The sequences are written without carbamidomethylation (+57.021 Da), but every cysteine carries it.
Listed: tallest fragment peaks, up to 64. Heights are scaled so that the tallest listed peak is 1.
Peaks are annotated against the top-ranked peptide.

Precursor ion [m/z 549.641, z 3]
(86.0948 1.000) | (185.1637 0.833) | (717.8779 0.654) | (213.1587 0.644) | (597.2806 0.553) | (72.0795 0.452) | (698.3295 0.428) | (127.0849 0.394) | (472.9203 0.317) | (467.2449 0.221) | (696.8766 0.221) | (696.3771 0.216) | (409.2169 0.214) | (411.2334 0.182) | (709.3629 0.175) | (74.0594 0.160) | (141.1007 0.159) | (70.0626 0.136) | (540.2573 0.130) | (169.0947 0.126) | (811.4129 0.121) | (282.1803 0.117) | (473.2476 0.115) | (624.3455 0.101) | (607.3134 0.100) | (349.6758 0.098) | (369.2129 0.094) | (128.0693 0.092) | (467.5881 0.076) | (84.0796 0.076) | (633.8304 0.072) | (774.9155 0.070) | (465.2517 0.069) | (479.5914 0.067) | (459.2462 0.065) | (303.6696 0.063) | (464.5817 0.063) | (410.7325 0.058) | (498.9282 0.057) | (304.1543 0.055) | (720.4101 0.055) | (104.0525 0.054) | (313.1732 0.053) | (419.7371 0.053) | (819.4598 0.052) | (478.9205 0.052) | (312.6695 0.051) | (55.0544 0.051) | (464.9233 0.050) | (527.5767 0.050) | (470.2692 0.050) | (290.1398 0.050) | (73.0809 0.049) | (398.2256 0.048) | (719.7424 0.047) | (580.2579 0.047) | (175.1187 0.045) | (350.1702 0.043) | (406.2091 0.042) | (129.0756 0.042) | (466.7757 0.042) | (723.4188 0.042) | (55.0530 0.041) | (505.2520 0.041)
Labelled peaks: 175.1187 [y1]; 409.2169 [y3]; 540.2573 [y4]; 597.2806 [y5]; 698.3295 [y6]; 811.4129 [y7]; 406.2091 [y7(2+)]; 633.8304 [y11(2+)]; 717.8779 [y13(2+)]; 478.9205 [y13(3+)]; 213.1587 [b2]; 580.2579 [y5-17]; 290.1398 [y5-18(2+)]; 709.3629 [y13-17(2+)]; 819.4598 [b8-17]; 466.7757 [b9-17(2+)]; 185.1637 [a2]; 282.1803 [int(LPA)]; 624.3455 [int(PALNGK[Carbamyl])]; 70.0626 [imm(P)]; 72.0795 [imm(V)]; 74.0594 [imm(T)]; 86.0948 [imm(L/I)]; 104.0525 [imm(M)]
Interpretation: VLPALNGK[Carbamyl]LTGMSFR
Estimated confidence: 85%
PTMs: carbamylation on K8
Theoretical neutral mass: 1645.8974 Da
Bond coverage: 8 of 14
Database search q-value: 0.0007
Observed mass: 1645.901 Da
Order not shown by the fragments: V1-L2, P3-A4, L5-K8, S13-F14

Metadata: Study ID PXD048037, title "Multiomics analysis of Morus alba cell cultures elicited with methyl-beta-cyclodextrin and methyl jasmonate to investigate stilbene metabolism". Taxonomy: Morus alba. The sample: material: suspension culture cells; extract: total protein, phenol extraction, tryptic digest. For digestion, trypsin was used. Acquisition details: instrument 6550 iFunnel Q-TOF LC/MS, fragmentation CID.